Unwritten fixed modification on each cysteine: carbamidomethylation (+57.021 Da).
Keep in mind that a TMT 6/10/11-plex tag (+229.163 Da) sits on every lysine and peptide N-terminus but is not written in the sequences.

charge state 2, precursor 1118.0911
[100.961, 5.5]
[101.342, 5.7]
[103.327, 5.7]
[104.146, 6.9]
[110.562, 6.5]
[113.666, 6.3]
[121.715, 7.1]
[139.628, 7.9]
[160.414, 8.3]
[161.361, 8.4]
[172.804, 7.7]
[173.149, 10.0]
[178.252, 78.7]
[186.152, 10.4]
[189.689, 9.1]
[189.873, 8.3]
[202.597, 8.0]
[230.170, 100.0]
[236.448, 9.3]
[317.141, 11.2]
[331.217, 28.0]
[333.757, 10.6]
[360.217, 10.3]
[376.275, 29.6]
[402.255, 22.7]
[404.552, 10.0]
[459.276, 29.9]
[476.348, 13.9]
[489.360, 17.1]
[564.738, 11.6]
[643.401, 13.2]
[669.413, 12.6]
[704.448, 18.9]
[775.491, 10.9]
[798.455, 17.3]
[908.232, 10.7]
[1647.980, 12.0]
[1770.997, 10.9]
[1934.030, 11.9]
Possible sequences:
1. TAGPLESSETEEASQLK 99%
Mods: only the fixed ones
Molecular formula: C89[13C]8H161N21[15N]2O36
Calculated monoisotopic mass: 2234.1684 Da
Precursor error: -0.3 ppm
Backbone bonds with an ion: 9 of 16
Source protein: Ribosome-binding protein 1 (RRBP1, Q9P2E9)
Protein positions: 1334-1350
Neutral mass: 2234.168 Da
Order taken from the database: P4-L5, S7-E12, S14-Q15
Fragment assignments: 230.170 tag ion; 459.276 b3; 376.275 y1; 331.217 b1; 402.255 b2; 704.448 y4; 798.455 b6; 489.360 y2; 669.413 b5; 775.491 y5

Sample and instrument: organism=Homo sapiens. The proteins were cleaved with trypsin. What were the spectra measured on? Q Exactive.